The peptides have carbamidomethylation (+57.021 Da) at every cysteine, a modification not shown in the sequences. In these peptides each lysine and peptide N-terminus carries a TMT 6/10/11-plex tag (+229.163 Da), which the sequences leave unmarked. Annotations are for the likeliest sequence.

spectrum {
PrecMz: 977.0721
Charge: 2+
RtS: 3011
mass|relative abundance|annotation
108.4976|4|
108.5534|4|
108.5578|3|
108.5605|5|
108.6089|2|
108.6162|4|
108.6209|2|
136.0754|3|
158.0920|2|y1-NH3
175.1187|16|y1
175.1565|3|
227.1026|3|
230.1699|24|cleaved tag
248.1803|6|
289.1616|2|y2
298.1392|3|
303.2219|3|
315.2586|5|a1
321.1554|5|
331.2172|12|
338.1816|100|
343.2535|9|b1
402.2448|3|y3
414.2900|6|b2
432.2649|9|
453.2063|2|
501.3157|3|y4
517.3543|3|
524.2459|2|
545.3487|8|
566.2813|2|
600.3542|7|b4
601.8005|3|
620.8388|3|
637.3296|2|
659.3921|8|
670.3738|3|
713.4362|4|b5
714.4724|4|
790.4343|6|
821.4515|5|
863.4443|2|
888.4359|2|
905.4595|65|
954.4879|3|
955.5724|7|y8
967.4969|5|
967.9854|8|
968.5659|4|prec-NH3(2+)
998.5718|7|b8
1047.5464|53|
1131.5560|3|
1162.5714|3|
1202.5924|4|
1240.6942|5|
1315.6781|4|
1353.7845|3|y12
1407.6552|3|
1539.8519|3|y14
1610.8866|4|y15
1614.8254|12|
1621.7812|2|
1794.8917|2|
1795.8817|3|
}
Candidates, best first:
* LAGELGLDNQVLVLNR - 99%
Modified residues: only the fixed ones
Share of listed intensity explained: 22%
Bonds covered: 9 of 15
Precursor neutral mass: 1952.130 Da
Residues whose order the peaks leave open: G3-E4, G6-D8, N9-L12

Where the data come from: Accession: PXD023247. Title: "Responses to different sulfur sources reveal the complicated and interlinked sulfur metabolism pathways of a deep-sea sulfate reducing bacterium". Origin (species): Oceanidesulfovibrio marinus. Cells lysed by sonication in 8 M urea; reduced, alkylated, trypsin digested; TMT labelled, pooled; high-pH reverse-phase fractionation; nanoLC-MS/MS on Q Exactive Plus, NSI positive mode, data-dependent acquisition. Experimental condition: run type: fraction series; strain: CS1; material: cells. Proteins were subjected to digestion with trypsin. The spectra come from Q Exactive Plus, and fragmentation was by HCD.